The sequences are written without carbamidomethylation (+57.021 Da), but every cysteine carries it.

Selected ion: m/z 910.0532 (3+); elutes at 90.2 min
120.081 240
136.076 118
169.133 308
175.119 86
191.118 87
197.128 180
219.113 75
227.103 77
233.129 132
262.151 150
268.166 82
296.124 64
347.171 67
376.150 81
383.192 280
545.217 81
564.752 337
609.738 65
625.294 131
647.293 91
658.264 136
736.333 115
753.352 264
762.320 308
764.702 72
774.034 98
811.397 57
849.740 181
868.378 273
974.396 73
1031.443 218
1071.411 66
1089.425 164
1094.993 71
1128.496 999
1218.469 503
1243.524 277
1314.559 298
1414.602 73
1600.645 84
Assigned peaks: 120.081 = imm. F, 136.076 = imm. Y, 169.133 = internal-PV-CO, 175.119 = y1, 191.118 = a2, 197.128 = internal-PV, 219.113 = b2, 227.103 = internal-EP, 262.151 = y2, 268.166 = internal-PVA, 347.171 = b3, 376.150 = internal-DPY, 383.192 = internal-PVAD, 545.217 = b9++, 564.752 = y9++, 609.738 = b10++, 625.294 = y5, 647.293 = b5, 658.264 = b11++, 753.352 = y6, 762.320 = b6, 868.378 = y7, 974.396 = b8, 1031.443 = y8, 1071.411 = b9-H2O, 1089.425 = b9, 1128.496 = y9, 1218.469 = b10, 1243.524 = y10, 1314.559 = y11, 1414.602 = b12, 1600.645 = b14
Hits:
1. FAQYHDPDDEPVADPYDQSFESR, high, 99%
Modifications: none | Precursor error: +0.6 ppm | Intensity explained: 89% | Cleavages seen: 17 of 22 | Observed mass: 2727.138 Da | Termini: one end was not made by the enzyme

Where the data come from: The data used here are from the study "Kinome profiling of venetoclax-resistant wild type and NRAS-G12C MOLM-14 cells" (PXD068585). Biological source: Homo sapiens. The study asks how acute myeloid leukemia cells become resistant to venetoclax and gilteritinib, with RAS pathway stimulation as the suspected cause. Kinome profiling by multiplexed kinase inhibitor bead enrichment compared MOLM-14 cells with wild type or G12C-mutant NRAS, either treatment-naive or venetoclax resistant. The sample: strain: MOLM-14; material: cells; genotype: NRAS G12C; extract: multiplexed kinase inhibitor bead enrichment. Peptides were produced with trypsin as the protease. Acquisition details: instrument Q Exactive HF, fragmentation HCD.